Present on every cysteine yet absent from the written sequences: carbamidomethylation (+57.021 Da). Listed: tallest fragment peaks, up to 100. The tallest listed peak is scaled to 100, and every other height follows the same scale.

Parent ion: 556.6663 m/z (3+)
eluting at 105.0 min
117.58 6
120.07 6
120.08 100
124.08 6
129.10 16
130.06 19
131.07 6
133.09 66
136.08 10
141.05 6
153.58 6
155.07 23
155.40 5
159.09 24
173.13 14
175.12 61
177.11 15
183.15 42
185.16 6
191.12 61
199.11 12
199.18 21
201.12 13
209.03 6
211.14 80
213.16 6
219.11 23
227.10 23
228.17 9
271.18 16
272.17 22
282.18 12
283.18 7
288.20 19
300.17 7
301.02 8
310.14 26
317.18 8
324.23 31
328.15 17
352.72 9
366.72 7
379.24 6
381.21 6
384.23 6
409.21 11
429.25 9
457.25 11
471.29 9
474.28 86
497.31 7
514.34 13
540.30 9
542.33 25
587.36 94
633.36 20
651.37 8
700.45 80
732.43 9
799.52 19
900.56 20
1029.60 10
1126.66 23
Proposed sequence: FAPLLPETVLIWLR (very high, 99%)
Modifications: none
Precursor mass error: -2.4 ppm
Matched intensity: 74%
Bond coverage: 11 of 13
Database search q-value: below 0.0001
Peak assignments: {"175.12": "y1 +R", "288.20": "y2 +L", "474.28": "y3 +W", "587.36": "y4 +I", "700.45": "y5 +L", "799.52": "y6 +V", "900.56": "y7 +T", "1029.60": "y8 +E", "1126.66": "y9 +P", "219.11": "b2 +FA", "429.25": "b4 +PL", "542.33": "b5 +L", "271.18": "y2-NH3", "457.25": "y3-NH3", "191.12": "a2", "514.34": "a5", "173.13": "internal TV-CO", "183.15": "internal PL-CO", "185.16": "internal VL-CO", "199.11": "internal PE-CO", "201.12": "internal TV", "211.14": "internal PL", "213.16": "internal VL", "227.10": "internal PE", "272.17": "internal IW-CO", "282.18": "internal APL", "300.17": "internal IW", "310.14": "internal PET-H2O", "324.23": "internal PLL", "328.15": "internal PET", "120.08": "imm F", "159.09": "imm W"}

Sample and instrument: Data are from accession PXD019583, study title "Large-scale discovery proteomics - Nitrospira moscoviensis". Biological source: Nitrospira moscoviensis. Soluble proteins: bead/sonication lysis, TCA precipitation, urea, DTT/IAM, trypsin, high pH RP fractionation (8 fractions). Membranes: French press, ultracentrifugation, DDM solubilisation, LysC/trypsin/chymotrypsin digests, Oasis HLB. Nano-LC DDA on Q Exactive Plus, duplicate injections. Sample conditions: run type: fraction series; strain: M-1; genome: NZ_CP011801.1; material: cells; medium: NOB mineral salts medium with nitrite; setting: membrane bioreactor, steady state; extract: soluble protein fraction, high pH reversed-phase fractionated; fraction: high pH fraction 8. Proteolytic enzyme: trypsin.